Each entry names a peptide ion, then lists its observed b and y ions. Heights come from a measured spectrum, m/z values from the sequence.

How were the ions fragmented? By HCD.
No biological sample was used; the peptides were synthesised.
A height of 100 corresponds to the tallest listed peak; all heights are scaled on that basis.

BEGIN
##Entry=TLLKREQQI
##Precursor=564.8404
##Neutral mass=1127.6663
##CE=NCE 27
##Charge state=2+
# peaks
132.102 : 7 y(1)
215.139 : 96 b(2)
260.160 : 10 y(2)
328.223 : 13 b(3)
388.219 : 5 y(3)
401.233 : 17 y(6)^2+
435.264 : 6 b(7)^2+
457.775 : 100 y(7)^2+
499.293 : 88 b(8)^2+
514.317 : 24 y(8)^2+
612.419 : 9 b(5)
673.363 : 38 y(5)
741.462 : 13 b(6)
801.458 : 65 y(6)
869.520 : 31 b(7)
914.542 : 94 y(7)
1027.626 : 5 y(8)
END

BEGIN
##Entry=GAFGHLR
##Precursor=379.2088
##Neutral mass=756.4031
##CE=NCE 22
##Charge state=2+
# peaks
129.066 : 12 b(2)
175.119 : 7 y(1)
241.645 : 14 y(4)^2+
276.134 : 5 b(3)
288.203 : 7 y(2)
315.180 : 100 y(5)^2+
333.156 : 2 b(4)
350.698 : 18 y(6)^2+
425.262 : 16 y(3)
470.215 : 2 b(5)
482.283 : 64 y(4)
583.299 : 2 b(6)
629.352 : 45 y(5)
END

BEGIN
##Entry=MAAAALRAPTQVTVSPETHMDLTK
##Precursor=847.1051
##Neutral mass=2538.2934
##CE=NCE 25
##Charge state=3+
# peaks
147.113 : 21 y(1)
203.085 : 22 b(2)
536.261 : 33 y(9)^2+
541.792 : 30 b(11)^2+
579.777 : 37 y(10)^2+
591.327 : 41 b(12)^2+
641.850 : 41 b(13)^2+
679.835 : 16 y(12)^2+
685.381 : 14 b(7)
729.369 : 17 y(13)^2+
734.901 : 35 b(15)^2+
793.398 : 14 y(14)^2+
1006.018 : 17 y(18)^2+
1062.560 : 18 y(19)^2+
1071.514 : 92 y(9)
1082.578 : 13 b(11)
1098.078 : 13 y(20)^2+
1133.597 : 19 y(21)^2+
1146.577 : 16 b(22)^2+
1158.546 : 100 y(10)
1169.115 : 26 y(22)^2+
1257.614 : 38 y(11)
1282.694 : 13 b(13)
1358.662 : 21 y(12)
1381.762 : 16 b(14)
END

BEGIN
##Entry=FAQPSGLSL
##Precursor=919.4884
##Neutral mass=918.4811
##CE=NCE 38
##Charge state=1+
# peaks
132.102 : 7 y(1)
219.113 : 67 b(2)
219.134 : 100 y(2)
332.218 : 6 y(3)
347.171 : 36 b(3)
476.271 : 12 y(5)
573.324 : 78 y(6)
588.278 : 5 b(6)
701.362 : 4 b(7)
END

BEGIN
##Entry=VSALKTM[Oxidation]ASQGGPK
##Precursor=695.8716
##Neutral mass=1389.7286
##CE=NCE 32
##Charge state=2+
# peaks
147.113 : 6 y(1)
244.166 : 11 y(2)
258.145 : 57 b(3)
301.187 : 9 y(3)
358.208 : 13 y(4)
371.229 : 22 b(4)
510.761 : 31 y(10)^2+
567.303 : 26 y(11)^2+
573.299 : 12 y(6)
600.372 : 8 b(6)
602.821 : 28 y(12)^2+
644.336 : 11 y(7)
646.337 : 43 y(13)^2+
791.372 : 11 y(8)
892.419 : 100 y(9)
1020.514 : 41 y(10)
END

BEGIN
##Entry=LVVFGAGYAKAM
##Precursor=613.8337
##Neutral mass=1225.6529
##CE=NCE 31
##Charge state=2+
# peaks
150.058 : 8 y(1)
213.160 : 100 b(2)
221.095 : 7 y(2)
312.228 : 29 b(3)
320.660 : 1 y(6)^2+
349.190 : 15 y(3)
356.178 : 1 y(7)^2+
384.689 : 1 y(8)^2+
458.223 : 4 y(9)^2+
459.297 : 2 b(4)
507.758 : 3 y(10)^2+
516.318 : 1 b(5)
557.292 : 1 y(11)^2+
583.291 : 3 y(5)
587.355 : 1 b(6)
640.312 : 12 y(6)
644.377 : 1 b(7)
711.349 : 6 y(7)
768.371 : 32 y(8)
807.440 : 1 b(8)
878.477 : 1 b(9)
915.439 : 29 y(9)
1006.572 : 1 b(10)
1014.508 : 23 y(10)
1077.609 : 2 b(11)
1113.576 : 2 y(11)
END

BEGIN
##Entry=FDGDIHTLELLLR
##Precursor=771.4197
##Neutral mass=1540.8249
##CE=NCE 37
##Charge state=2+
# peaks
175.119 : 30 y(1)
263.103 : 26 b(2)
288.203 : 8 y(2)
320.124 : 12 b(3)
401.287 : 7 y(3)
435.151 : 35 b(4)
497.806 : 21 y(8)^2+
514.371 : 22 y(4)
548.235 : 2 b(5)
554.348 : 3 y(9)^2+
640.372 : 5 y(11)^2+
643.414 : 19 y(5)
685.294 : 8 b(6)
697.886 : 3 y(12)^2+
756.498 : 44 y(6)
786.342 : 4 b(7)
857.545 : 100 y(7)
899.426 : 2 b(8)
994.604 : 66 y(8)
1028.468 : 4 b(9)
1107.688 : 9 y(9)
1141.552 : 4 b(10)
1222.715 : 3 y(10)
1254.636 : 2 b(11)
1279.737 : 7 y(11)
1394.764 : 2 y(12)
END

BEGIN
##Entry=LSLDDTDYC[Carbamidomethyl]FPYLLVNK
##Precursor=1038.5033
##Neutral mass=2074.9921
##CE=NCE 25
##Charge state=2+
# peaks
147.113 : 10 y(1)
201.123 : 23 b(2)
261.156 : 81 y(2)
360.224 : 69 y(3)
429.234 : 20 b(4)
473.308 : 74 y(4)
544.261 : 23 b(5)
586.392 : 23 y(5)
645.309 : 10 b(6)
760.336 : 26 b(7)
846.508 : 100 y(7)
923.399 : 12 b(8)
938.445 : 5 y(15)^2+
981.961 : 5 y(16)^2+
993.577 : 51 y(8)
1083.430 : 9 b(9)
1153.607 : 66 y(9)
1230.498 : 9 b(10)
1316.671 : 33 y(10)
1431.698 : 34 y(11)
1490.614 : 6 b(12)
1532.745 : 20 y(12)
1603.698 : 9 b(13)
1647.772 : 11 y(13)
1762.799 : 10 y(14)
END

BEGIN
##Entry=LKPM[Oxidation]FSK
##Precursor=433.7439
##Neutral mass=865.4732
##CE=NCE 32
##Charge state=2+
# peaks
147.113 : 4 y(1)
234.145 : 5 y(2)
242.186 : 13 b(2)
313.154 : 13 y(5)^2+
339.239 : 1 b(3)
377.202 : 11 y(6)^2+
381.213 : 21 y(3)
486.274 : 1 b(4)
528.249 : 6 y(4)
625.301 : 100 y(5)
633.343 : 1 b(5)
720.375 : 1 b(6)
753.396 : 3 y(6)
END

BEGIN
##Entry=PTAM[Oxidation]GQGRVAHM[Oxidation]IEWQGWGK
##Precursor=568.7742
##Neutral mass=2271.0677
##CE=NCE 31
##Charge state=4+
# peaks
147.113 : 29 y(1)
199.108 : 35 b(2)
204.134 : 47 y(2)
374.854 : 59 b(11)^3+
390.214 : 11 y(3)
423.866 : 100 b(12)^3+
447.235 : 41 y(4)
461.560 : 11 b(13)^3+
493.248 : 41 b(10)^2+
504.575 : 32 b(14)^3+
561.777 : 97 b(11)^2+
575.294 : 16 y(5)
635.295 : 16 b(12)^2+
691.996 : 36 y(18)^3+
725.679 : 70 y(19)^3+
756.358 : 30 b(14)^2+
761.373 : 69 y(6)
890.416 : 80 y(7)
985.488 : 9 b(10)
1003.500 : 37 y(8)
END

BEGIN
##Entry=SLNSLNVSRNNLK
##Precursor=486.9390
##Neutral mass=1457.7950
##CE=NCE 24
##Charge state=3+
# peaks
147.113 : 2 y(1)
201.123 : 9 b(2)
260.197 : 1 y(2)
315.166 : 2 b(3)
366.212 : 1 y(6)^2+
472.767 : 3 y(8)^2+
486.267 : 2 b(9)^2+
529.309 : 5 y(9)^2+
572.825 : 17 y(10)^2+
629.847 : 100 y(11)^2+
686.389 : 3 y(12)^2+
731.416 : 2 y(6)
944.527 : 1 y(8)
END